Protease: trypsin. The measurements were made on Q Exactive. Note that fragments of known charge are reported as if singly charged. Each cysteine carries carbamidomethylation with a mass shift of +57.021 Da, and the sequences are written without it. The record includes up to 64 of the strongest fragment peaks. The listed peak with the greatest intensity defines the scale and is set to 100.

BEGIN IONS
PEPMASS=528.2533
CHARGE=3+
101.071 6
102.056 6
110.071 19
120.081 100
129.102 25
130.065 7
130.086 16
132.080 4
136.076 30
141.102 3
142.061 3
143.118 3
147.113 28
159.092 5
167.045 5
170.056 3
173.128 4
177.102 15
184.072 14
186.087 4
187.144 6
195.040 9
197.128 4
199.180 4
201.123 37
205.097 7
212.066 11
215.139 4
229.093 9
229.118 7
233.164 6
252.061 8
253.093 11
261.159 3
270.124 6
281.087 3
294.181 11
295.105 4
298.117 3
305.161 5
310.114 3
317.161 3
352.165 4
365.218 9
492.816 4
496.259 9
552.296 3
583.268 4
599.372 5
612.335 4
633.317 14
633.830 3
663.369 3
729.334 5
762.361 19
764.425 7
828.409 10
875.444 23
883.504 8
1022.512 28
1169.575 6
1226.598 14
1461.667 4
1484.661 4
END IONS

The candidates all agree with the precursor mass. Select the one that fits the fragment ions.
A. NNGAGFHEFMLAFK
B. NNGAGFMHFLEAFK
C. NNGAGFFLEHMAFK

Answer: C

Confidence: high, 99%
Peak annotations: 147.113 y(1) | 294.181 y(2) | 365.218 y(3) | 496.259 y(4) | 633.317 y(5) | 317.161 y(5)²⁺ | 762.361 y(6) | 875.444 y(7) | 1022.512 y(8) | 1169.575 y(9) | 1226.598 y(10) | 229.093 b(2) | 129.102 y(1)-H2O | 130.086 y(1)-NH3 | 212.066 b(2)-NH3 | 177.102 GF-CO internal | 186.087 GAG internal | 205.097 GF internal | 233.164 FL-CO internal | 261.159 FL internal | 352.165 GFF internal | 102.056 immonium E | 110.071 immonium H | 120.081 immonium F